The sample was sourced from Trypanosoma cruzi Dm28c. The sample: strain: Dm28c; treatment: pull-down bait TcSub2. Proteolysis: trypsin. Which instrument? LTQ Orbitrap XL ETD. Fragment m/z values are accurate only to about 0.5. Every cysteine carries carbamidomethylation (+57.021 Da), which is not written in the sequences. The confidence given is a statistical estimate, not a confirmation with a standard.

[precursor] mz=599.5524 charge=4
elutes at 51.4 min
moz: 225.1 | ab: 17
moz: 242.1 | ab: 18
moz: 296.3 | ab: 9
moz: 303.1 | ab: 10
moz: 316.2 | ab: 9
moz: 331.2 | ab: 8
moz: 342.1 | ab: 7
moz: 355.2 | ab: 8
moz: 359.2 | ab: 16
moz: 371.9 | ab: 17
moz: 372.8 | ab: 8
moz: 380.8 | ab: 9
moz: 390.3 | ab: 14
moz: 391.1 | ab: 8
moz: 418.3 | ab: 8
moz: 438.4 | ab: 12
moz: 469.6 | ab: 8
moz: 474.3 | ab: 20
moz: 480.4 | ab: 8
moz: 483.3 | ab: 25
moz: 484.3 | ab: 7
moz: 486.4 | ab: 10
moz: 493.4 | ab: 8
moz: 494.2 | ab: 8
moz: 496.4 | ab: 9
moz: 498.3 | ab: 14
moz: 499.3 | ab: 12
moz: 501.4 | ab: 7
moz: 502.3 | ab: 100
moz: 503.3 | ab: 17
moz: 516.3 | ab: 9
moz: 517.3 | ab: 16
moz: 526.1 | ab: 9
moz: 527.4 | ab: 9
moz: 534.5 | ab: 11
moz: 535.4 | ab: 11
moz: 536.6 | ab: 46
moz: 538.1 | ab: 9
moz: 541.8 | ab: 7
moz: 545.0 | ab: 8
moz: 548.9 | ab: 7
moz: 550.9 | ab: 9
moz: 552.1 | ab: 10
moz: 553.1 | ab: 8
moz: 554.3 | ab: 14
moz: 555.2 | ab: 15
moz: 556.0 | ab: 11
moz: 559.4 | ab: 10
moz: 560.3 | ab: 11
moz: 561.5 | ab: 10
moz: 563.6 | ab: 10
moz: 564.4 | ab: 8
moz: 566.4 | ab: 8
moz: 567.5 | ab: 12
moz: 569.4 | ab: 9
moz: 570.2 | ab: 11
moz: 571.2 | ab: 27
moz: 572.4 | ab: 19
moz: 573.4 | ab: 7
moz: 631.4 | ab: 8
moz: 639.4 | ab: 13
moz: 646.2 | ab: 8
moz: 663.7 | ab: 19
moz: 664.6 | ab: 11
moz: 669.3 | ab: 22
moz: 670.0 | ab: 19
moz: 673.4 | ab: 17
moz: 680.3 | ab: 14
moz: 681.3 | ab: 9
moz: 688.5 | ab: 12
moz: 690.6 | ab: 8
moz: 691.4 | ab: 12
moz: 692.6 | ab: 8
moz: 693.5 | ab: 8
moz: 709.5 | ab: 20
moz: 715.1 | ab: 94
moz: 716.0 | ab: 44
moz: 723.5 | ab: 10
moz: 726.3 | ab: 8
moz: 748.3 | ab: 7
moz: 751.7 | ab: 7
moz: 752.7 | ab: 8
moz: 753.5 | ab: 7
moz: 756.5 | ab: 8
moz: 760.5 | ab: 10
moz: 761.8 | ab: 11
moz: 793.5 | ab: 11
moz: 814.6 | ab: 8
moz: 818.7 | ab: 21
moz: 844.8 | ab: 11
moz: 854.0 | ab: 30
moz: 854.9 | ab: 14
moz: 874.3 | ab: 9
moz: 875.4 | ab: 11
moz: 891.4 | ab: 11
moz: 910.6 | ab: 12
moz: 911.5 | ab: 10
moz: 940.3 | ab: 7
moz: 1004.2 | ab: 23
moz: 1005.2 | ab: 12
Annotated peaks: 516.3 [y4], 631.4 [y5], 760.5 [y6], 875.4 [y7], 502.3 [y12+++], 854.0 [y14++], 910.6 [y15++], 715.1 [y17+++], 390.3 [b3], 891.4 [b7], 646.2 [b10++], 818.7 [b13++], 940.3 [b15++]
Interpretation: (+26.02)-LLHWISDNRETEDEDQLKK - 85%
Modifications: an acetaldehyde adduct on the N-terminus; Calculated mass: 2394.1816 Da; Backbone bonds with an ion: 10 of 18; Taxon: Trypanosoma cruzi